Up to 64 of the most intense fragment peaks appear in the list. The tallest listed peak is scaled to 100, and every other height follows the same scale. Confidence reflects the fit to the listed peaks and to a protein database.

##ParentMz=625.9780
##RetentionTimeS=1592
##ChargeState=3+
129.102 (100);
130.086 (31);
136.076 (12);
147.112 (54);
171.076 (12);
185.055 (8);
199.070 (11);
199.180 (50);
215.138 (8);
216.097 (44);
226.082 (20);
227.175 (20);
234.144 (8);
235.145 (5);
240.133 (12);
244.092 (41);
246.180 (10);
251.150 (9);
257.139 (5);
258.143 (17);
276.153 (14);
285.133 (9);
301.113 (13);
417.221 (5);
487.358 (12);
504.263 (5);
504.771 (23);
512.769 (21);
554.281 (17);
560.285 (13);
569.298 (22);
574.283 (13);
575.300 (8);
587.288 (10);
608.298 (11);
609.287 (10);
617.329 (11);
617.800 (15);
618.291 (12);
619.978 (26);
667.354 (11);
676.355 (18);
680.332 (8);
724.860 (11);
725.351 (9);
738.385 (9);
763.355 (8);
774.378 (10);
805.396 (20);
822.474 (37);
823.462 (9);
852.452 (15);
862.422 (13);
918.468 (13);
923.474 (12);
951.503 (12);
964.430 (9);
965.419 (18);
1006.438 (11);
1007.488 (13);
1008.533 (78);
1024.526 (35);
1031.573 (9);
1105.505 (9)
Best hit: EAKENEEKIETAVEEK (almost certain, 99%)
Elemental formula: C78H130N20O33; Monoisotopic mass: 1874.9109 Da; Backbone bonds with an ion: 8 of 15; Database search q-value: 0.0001; Residues the ladder does not order: E1-K3, E4-K8, V13-E14
Peaks accounted for: 147.112 is y1 +K, 276.153 is y2 +E, 504.263 is y4 +VE, 575.300 is y5 +A, 676.355 is y6 +T, 805.396 is y7 +E, 918.468 is y8 +I, 774.378 is y13(2+), 129.102 is y1-H2O, 130.086 is y1-NH3, 258.143 is y2-H2O, 619.978 is precursor-H2O(3+)

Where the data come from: The origin of the sample is Nasonia vitripennis. Proteins were cut into peptides with trypsin. The mass spectrometer was Q Exactive HF.